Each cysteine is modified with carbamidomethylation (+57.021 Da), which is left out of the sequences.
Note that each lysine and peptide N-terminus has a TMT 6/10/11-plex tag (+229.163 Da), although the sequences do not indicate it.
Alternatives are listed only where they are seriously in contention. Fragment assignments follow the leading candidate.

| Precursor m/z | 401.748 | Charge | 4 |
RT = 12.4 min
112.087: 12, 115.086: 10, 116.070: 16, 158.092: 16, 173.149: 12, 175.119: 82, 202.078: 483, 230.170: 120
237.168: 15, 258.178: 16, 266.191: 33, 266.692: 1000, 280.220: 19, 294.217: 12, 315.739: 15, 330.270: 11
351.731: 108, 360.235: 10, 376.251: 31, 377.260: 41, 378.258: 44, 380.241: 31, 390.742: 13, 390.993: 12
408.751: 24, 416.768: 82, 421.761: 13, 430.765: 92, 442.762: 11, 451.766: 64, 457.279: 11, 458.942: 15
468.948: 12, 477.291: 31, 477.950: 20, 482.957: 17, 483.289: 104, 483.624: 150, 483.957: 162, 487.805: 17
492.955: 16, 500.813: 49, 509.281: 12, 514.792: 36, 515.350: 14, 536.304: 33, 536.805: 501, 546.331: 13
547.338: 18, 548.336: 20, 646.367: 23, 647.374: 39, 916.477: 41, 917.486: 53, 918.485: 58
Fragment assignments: 112.087 Imm-R-NH3, 158.092 y1-NH3, 175.119 y1, 230.170 tag ion, 258.178 y2-NH3²⁺, 266.692 y2²⁺, 294.217 b1²⁺, 351.731 b2²⁺, 380.241 b3²⁺, 421.761 b4-H2O²⁺, 430.765 b4²⁺, 442.762 y6-H2O²⁺, 451.766 y6²⁺, 477.291 b7³⁺, 509.281 y7²⁺, 515.350 y2-NH3, 536.805 b6²⁺
ID: KDGTPDKR
P(correct): 98%
Mods: only the fixed ones | Molecular formula: C61[13C]12H125N16[15N]3O20 | Share of listed intensity explained: 55% | Backbone bonds with an ion: 6 of 7 | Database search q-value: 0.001 | Observed mass: 1602.963 Da

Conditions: Organism: Chryseobacterium sp. P567. Experimental condition: strain: WX1; material: cells; time: 24 h; medium: doxycycline degradation medium. Digestion: trypsin. Which instrument and fragmentation? Orbitrap Exploris 480 and HCD.